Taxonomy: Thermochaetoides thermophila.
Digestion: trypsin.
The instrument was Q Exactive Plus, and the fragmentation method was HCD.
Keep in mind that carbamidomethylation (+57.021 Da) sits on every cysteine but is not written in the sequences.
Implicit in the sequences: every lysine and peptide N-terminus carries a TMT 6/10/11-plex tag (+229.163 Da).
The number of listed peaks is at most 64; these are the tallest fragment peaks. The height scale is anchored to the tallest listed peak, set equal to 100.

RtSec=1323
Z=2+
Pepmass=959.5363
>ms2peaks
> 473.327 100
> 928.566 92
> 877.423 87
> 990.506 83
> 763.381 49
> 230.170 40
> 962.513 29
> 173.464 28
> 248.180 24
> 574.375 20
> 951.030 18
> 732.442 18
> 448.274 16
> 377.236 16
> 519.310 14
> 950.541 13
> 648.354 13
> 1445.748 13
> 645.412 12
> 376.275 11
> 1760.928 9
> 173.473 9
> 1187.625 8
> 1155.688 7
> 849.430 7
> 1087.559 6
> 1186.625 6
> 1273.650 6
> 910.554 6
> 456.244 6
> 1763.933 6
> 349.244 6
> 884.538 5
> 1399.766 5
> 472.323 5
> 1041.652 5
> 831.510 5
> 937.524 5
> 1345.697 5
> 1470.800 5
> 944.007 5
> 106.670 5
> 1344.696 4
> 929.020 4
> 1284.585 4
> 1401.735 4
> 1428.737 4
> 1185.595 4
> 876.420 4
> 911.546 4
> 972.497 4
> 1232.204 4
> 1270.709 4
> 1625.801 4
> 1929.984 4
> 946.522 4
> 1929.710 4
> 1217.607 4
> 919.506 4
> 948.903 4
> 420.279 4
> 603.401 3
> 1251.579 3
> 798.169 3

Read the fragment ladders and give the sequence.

From precursor m/z 959.5363 and charge 2+, the neutral mass comes to 1917.058 Da.

Stepping through the y ions from the C-terminus, beginning from water plus a proton (19.018):
y1 376.275: +357.257 = K(+229.16)
y2 473.327: +97.052 = P
y3 574.375: +101.048 = T
y4 645.412: +71.037 = A
y5 732.442: +87.030 = S
y6 831.510: +99.068 = V
y7 928.566: +97.056 = P
y8 1041.652: +113.086 = L/I
y9 1155.688: +114.036 = N
y10 1270.709: +115.021 = perhaps D
y11 1399.766: +129.057 = E
y12 1470.800: +71.034 = A
Remaining mass between the last y ion and MH+: 447.27 = tentatively A + F, after taking off the terminal +229.16, order unknown

b-ion series, N-terminus onward, starting at 1.007 (a proton):
b1 377.236: +376.229 = F with the terminal +229.16
b2 448.274: +71.038 = A
b3 519.310: +71.036 = A
b4 648.354: +129.044 = E
b5 763.381: +115.027 = perhaps D
b6 877.423: +114.042 = N
b7 990.506: +113.083 = L/I
b8 1087.559: +97.053 = P
b9 1186.625: +99.066 = V
b10 1273.650: +87.025 = S
b11 1344.696: +71.046 = A
b12 1445.748: +101.052 = T
Beyond the last b ion, up to the whole peptide (MH+, less water): 454.31 = tentatively K(+229.16) + P, order unknown

Result: FAAE[115.027]NLPVSATPK, incomplete where a mass is shown. Read L as L or I.

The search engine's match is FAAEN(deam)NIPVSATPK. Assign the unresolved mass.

The gap of 115.027 is N(deam), calculated 115.027.
The whole peptide comes to 1917.061 Da, against 1917.058 measured.

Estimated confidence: 99%
Ion assignments: [(230.170, "whole tag"), (349.244, "a1"), (376.275, "y1"), (377.236, "b1"), (420.279, "a2"), (448.274, "b2"), (456.244, "int(PVSAT)"), (473.327, "y2"), (519.310, "b3"), (574.375, "y3"), (645.412, "y4"), (648.354, "b4"), (732.442, "y5"), (763.381, "b5"), (831.510, "y6"), (849.430, "a6"), (877.423, "b6"), (910.554, "y7-H2O"), (911.546, "y7-NH3"), (928.566, "y7"), (951.030, "precursor-NH3++"), (962.513, "a7"), (972.497, "b7-H2O"), (990.506, "b7"), (1041.652, "y8"), (1087.559, "b8"), (1155.688, "y9"), (1186.625, "b9"), (1187.625, "b9 iso1"), (1270.709, "y10"), (1273.650, "b10"), (1344.696, "b11"), (1345.697, "b11 iso1"), (1399.766, "y11"), (1445.748, "b12"), (1470.800, "y12")]